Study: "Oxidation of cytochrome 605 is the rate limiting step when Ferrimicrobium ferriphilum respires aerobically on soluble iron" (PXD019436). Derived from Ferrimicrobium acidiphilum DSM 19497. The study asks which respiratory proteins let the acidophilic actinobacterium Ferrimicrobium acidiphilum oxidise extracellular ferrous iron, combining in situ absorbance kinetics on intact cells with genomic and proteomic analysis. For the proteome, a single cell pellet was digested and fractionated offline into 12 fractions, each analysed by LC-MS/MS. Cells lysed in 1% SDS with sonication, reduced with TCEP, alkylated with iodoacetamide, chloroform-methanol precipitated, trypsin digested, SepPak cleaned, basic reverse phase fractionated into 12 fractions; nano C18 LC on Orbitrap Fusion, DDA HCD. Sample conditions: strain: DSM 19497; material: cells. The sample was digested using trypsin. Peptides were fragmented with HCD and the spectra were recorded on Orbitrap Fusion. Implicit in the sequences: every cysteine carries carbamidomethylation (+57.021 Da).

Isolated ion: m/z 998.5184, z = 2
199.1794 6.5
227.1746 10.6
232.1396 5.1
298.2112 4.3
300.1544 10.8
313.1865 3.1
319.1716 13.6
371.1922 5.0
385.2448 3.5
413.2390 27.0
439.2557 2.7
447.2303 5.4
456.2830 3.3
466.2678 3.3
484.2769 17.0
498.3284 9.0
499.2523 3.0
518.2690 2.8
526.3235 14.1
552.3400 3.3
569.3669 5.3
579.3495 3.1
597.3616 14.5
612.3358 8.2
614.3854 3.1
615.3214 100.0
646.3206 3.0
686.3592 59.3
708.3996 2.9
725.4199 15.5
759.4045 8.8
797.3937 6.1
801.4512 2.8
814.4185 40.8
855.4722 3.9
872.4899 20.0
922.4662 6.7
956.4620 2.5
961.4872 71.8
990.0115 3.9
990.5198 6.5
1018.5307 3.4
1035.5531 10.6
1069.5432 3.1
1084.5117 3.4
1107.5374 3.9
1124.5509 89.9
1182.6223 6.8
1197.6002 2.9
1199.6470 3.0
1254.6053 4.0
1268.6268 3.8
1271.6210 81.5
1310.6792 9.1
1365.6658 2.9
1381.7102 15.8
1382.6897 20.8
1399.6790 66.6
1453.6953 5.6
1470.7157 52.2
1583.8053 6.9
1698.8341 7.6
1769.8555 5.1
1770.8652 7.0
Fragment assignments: 615.3214 -> y6+ | 1124.5509 -> y10+ | 1271.6210 -> y11+ | 961.4872 -> y9+ | 1399.6790 -> y12+ | 686.3592 -> y7+ | 1470.7157 -> y13+ | 814.4185 -> y8+ | 413.2390 -> b4+ | 872.4899 -> b8+ | 1381.7102 -> b12+ | 725.4199 -> b7+ | 597.3616 -> b6+ | 526.3235 -> b5+ | 319.1716 -> y3+ | 300.1544 -> int. LAD | 1035.5531 -> b9+ | 227.1746 -> b2+ | 1310.6792 -> b11+ | 498.3284 -> a5+ | 1698.8341 -> y15+ | 1770.8652 -> y16+ isotope | 1583.8053 -> y14+ | 1182.6223 -> b10+ | 199.1794 -> a2+ | 990.5198 -> precursor-NH3++ isotope | 797.3937 -> y8-NH3+ | 1453.6953 -> y13-NH3+ | 447.2303 -> y4+ | 569.3669 -> a6+ | 1769.8555 -> y16+ | 232.1396 -> y2+ | 371.1922 -> int. ADLA | 298.2112 -> b3+ | 990.0115 -> precursor-NH3++ | 385.2448 -> a4+ | 1018.5307 -> b9-NH3+ | 313.1865 -> int. LAQ | 579.3495 -> b6-H2O+ | 708.3996 -> b7-NH3+ | 518.2690 -> y5+
ID: LLADLAQFYFQAPAQSGR
P(correct): 99%
Next best: none in contention
PTMs: none; Error: +0.4 ppm; Cleavages seen: 15 of 17; Species: Ferrimicrobium acidiphilum; Residues the ladder does not order: G17-R18